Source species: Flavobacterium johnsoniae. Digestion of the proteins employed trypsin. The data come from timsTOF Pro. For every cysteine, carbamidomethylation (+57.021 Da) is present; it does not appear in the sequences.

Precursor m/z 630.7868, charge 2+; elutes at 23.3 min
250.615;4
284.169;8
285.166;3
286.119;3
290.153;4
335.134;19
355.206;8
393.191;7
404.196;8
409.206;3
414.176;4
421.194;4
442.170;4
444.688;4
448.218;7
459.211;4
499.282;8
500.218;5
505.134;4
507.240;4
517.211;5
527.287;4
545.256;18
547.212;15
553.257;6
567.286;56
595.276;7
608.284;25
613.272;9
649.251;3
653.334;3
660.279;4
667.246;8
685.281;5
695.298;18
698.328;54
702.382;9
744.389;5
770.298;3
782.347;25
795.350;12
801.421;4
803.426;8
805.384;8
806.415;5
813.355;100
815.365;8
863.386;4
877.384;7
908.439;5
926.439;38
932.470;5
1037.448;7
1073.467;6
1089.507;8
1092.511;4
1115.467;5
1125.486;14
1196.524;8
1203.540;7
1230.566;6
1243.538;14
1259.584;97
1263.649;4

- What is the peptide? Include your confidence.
  GNYLDMPDAHK [very high]

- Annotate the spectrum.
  {"284.169": "y_2", "355.206": "y_3", "567.286": "y_5", "698.328": "y_6", "813.355": "y_7", "926.439": "y_8", "1089.507": "y_9", "545.256": "y_9++", "1203.540": "y_10", "335.134": "b_3", "448.218": "b_4", "795.350": "y_7-H2O", "908.439": "y_8-H2O"}